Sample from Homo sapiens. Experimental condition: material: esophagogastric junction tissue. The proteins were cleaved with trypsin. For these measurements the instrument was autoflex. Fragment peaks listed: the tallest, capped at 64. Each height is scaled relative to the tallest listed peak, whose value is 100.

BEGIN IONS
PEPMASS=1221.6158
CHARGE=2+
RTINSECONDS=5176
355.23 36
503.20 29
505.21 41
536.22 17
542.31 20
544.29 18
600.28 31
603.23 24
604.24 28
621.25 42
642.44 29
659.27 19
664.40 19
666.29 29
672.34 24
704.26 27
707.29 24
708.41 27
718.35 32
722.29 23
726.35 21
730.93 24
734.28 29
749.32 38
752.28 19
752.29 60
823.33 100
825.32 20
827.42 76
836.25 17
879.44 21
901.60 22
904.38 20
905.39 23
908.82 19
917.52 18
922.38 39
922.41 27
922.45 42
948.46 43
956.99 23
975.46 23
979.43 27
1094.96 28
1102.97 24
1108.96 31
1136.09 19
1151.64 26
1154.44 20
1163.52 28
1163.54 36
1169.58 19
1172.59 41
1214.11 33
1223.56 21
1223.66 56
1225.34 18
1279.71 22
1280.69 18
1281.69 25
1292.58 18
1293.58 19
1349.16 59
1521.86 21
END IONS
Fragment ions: 1279.71 = y10, 621.25 = b6, 752.29 = b7, 823.33 = b8, 922.41 = b9, 979.43 = b10, 1163.54 = b12, 1292.58 = b13, 603.23 = b6-H2O, 734.28 = b7-H2O, 904.38 = b9-H2O, 905.39 = b9-H2O 13C, 1293.58 = b13 13C
Interpretation: TADGEFMAVGAIEPQFYELLIK 90%
Modified residues: none
Formula: C113H172N24O34S
Calculated monoisotopic mass: 2441.2188 Da
Precursor error: -0.7 ppm
Share of listed intensity explained: 24%
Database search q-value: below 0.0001
From protein: Alpha-methylacyl-CoA racemase (AMACR, Q9UHK6)
Order taken from the database: T1-F6, A11-I12, P14-K22